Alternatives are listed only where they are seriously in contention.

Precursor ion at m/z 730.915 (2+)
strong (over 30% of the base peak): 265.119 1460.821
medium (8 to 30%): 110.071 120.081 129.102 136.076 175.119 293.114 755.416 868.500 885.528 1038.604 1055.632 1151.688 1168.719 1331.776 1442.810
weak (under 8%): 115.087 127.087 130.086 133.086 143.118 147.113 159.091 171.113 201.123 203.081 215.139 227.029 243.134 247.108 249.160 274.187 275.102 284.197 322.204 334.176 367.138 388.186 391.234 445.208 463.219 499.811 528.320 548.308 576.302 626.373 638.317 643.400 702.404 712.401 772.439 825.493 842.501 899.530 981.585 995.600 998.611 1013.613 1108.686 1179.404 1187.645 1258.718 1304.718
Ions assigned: 175.12 is y1 +R, 274.19 is y2 +V, 643.40 is y5 +NVR, 772.44 is y6 +E, 885.53 is y7 +L, 998.61 is y8 +L, 499.81 is y8^2, 1055.63 is y9 +G, 528.32 is y9^2, 1168.72 is y10 +L, 1331.78 is y11 +Y, 293.11 is b2 +EY, 463.22 is b4 +LG, 576.30 is b5 +L, 1187.65 is b10, 626.37 is y5-NH3, 755.42 is y6-NH3, 868.50 is y7-NH3, 981.59 is y8-NH3, 1038.60 is y9-NH3, 1151.69 is y10-NH3, 275.10 is b2-H2O, 388.19 is b3-H2O, 445.21 is b4-H2O, 265.12 is a2, 548.31 is a5, 1460.82 is precursor, 143.12 is internal LG-CO, 171.11 is internal LG, 215.14 is internal LE-CO, 243.13 is internal LE, 284.20 is internal LGL, 334.18 is internal YLG, 136.08 is imm. Y
Proposed sequence: EYLGLLENVRVR, probability 99%
PTMs: none | Elemental formula: C65H109N19O19 | Theoretical neutral mass: 1459.8147 Da | Intensity explained: 72% | Bond coverage: 9 of 11 | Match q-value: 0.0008

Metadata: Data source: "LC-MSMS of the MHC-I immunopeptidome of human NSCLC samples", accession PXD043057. Organism(s): Homo sapiens. The sample: material: lung tumor tissue; clinical group: non-small cell lung carcinoma; extract: MHC class I immunoprecipitation (W6/32), eluted peptides. These peptides were analyzed without prior protease digestion. Instrument = orbitrap.